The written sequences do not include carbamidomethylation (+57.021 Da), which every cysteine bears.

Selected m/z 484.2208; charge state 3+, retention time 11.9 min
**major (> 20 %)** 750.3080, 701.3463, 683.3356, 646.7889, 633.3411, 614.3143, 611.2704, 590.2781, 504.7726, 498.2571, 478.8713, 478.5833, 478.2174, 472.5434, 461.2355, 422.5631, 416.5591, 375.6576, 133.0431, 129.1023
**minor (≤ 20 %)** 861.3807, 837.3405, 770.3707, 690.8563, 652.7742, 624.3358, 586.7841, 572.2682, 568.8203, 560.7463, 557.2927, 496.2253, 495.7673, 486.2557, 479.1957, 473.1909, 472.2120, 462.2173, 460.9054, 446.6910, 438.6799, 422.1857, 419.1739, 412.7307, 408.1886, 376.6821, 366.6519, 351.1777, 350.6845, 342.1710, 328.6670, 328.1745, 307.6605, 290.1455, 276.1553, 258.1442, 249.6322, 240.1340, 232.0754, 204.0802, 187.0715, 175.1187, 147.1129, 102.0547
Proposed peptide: KLEDAGSCEGQEK 0.99
Precursor mass error: -0.0 ppm
Backbone bonds with an ion: 8 of 12
Measured neutral mass: 1449.641 Da
Fragment assignments: 102.0547 immonium E, 129.1023 y1-H2O, 133.0431 immonium C(cam), 147.1129 y1, 187.0715 internal DA, 258.1442 y2-H2O, 276.1553 y2, 307.6605 b6(2+), 342.1710 b7-H2O(2+), 351.1777 b7(2+), 366.6519 y6-H2O(2+), 375.6576 y6(2+), 419.1739 y7(2+), 422.1857 b8-H2O(2+), 438.6799 y8-H2O(2+), 461.2355 y4, 478.2174 p-H2O(3+), 486.2557 b4, 557.2927 b5, 572.2682 y5-H2O, 590.2781 y5, 614.3143 b6, 652.7742 b12(2+), 683.3356 b7-H2O, 701.3463 b7, 750.3080 y6, 837.3405 y7, 861.3807 b8

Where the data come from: The sample: run type: standard. Fragmented by HCD. Sample: chemically synthesised peptides.